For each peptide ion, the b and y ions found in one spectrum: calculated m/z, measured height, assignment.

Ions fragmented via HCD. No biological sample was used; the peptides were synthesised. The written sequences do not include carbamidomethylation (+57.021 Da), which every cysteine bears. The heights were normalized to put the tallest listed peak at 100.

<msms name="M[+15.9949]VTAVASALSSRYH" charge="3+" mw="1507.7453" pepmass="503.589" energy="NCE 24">
<masses>156.077 247.111 319.140 325.156 348.159 381.698 417.217 419.196 460.733 496.251 518.264 545.786 562.273 581.304 589.301 631.828 649.305 676.333 677.345 681.362 747.371 762.389 833.426 920.458 991.496</masses>
<heights>17 31 5 6 7 11 6 4 12 27 4 25 13 20 3 100 39 4 3 10 5 18 9 13 8</heights>
<ion>"y1" "b2" "y2" "y5^2" "b3" "y6^2" "y7^2" "b4" "y8^2" "y9^2" "b5" "y10^2" "y4" "y11^2" "b6" "y12^2" "y5" "b7" "b13^2" "y13^2" "b8" "y6" "y7" "y8" "y9"</ion>
</msms>

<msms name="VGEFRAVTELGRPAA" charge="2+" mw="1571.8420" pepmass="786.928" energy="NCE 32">
<masses>157.097 258.145 414.246 471.267 584.352 589.309 644.362 658.359 713.394 742.404 814.442 913.510 984.547 989.505 1159.611</masses>
<heights>6 40 7 11 23 8 100 74 13 16 20 12 36 24 9</heights>
<ion>"b2" "y3" "y4" "y5" "y6" "b5" "y12^2" "b12^2" "y7" "b14^2" "y8" "y9" "y10" "b9" "b11"</ion>
</msms>

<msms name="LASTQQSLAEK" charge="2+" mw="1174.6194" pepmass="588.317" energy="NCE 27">
<masses>147.113 185.128 272.160 276.155 347.193 373.208 402.217 452.740 460.277 496.256 501.267 531.775 547.309 629.325 675.367 716.357 803.426 829.441 900.479 904.473 991.505 1029.521 1062.543</masses>
<heights>10 59 12 8 16 1 11 9 5 33 4 11 23 3 32 2 30 1 1 26 100 2 23</heights>
<ion>"y1" "b2" "b3" "y2" "y3" "b4" "y7^2" "y8^2" "y4" "y9^2" "b5" "y10^2" "y5" "b6" "y6" "b7" "y7" "b8" "b9" "y8" "y9" "b10" "y10"</ion>
</msms>

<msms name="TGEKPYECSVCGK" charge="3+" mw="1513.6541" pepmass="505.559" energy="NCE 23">
<masses>147.113 159.076 204.134 232.120 275.636 288.119 338.669 355.652 364.165 403.190 416.214 420.173 463.233 483.205 501.705 513.267 526.721 550.265 576.255 614.278 656.271 676.330 678.800 707.310 710.296 805.373 839.339 965.403 1052.435 1099.455 1151.504</masses>
<heights>2 27 7 2 6 7 4 29 21 40 2 5 26 23 1 1 5 62 2 25 2 17 54 100 50 25 5 3 1 7 1</heights>
<ion>"y1" "b2" "y2" "y4^2" "y5^2" "b3" "b6^2" "y6^2" "y3" "b7^2" "b4" "y7^2" "y4" "b8^2" "y8^2" "b5" "b9^2" "y5" "b10^2" "y10^2" "b11^2" "b6" "y11^2" "y12^2" "y6" "b7" "y7" "b8" "b9" "y9" "b10"</ion>
</msms>

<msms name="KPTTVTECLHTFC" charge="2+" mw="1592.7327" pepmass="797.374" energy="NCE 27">
<masses>179.048 226.155 326.117 327.203 427.165 428.250 527.319 564.224 584.295 628.366 634.819 708.353 733.326 757.409 837.338 917.440 966.381 1030.524 1067.428 1166.497 1167.583 1267.545 1268.630 1368.592 1465.645</masses>
<heights>79 50 19 6 13 6 23 30 45 5 100 52 29 11 11 8 8 28 35 13 27 14 10 23 25</heights>
<ion>"y1" "b2" "y2" "b3" "y3" "b4" "b5" "y4" "b10^2" "b6" "b11^2" "b12^2" "y12^2" "b7" "y6" "b8" "y7" "b9" "y8" "y9" "b10" "y10" "b11" "y11" "y12"</ion>
</msms>

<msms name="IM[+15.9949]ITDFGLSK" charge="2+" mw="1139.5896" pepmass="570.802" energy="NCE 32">
<masses>147.113 234.145 261.127 276.163 347.229 374.211 384.200 404.250 440.742 475.258 514.260 551.319 590.285 666.346 737.354 767.393 794.375 880.477 907.459 1027.513</masses>
<heights>9 29 87 1 8 8 1 19 1 2 12 39 1 19 1 65 3 100 1 18</heights>
<ion>"y1" "y2" "b2" "y5^2" "y3" "b3" "y7^2" "y4" "y8^2" "b4" "y9^2" "y5" "b5" "y6" "b6" "y7" "b7" "y8" "b8" "y9"</ion>
</msms>

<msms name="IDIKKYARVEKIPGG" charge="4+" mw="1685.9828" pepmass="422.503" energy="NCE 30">
<masses>133.061 229.118 230.114 343.198 406.572 416.750 428.256 448.938 449.270 463.775 470.297 471.293 486.633 486.965 494.801 525.307 545.306 600.335 608.856 609.354 672.904 673.401 699.404 729.943 832.493 988.594</masses>
<heights>2 8 82 2 1 1 1 1 22 4 1 1 1 32 3 100 14 1 1 27 21 33 1 1 1 6</heights>
<ion>"y2" "b2" "y3" "y4" "y11^3" "b7^2" "y8^2" "b11^3" "y12^3" "y9^2" "b4" "y5" "b12^3" "y13^3" "b8^2" "y14^3" "y10^2" "y6" "b10^2" "y11^2" "b11^2" "y12^2" "y7" "y13^2" "b7" "b8"</ion>
</msms>

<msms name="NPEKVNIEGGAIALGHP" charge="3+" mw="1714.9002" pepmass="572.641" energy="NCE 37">
<masses>116.071 212.103 253.130 310.151 341.146 423.235 494.272 568.309 607.356 678.393 682.352 735.415 792.436 795.436 921.479 1109.559</masses>
<heights>56 21 45 49 11 52 100 22 32 24 36 20 53 16 13 14</heights>
<ion>"y1" "b2" "y2" "y3" "b3" "y4" "y5" "b5" "y6" "y7" "b6" "y8" "y9" "b7" "y10" "b11"</ion>
</msms>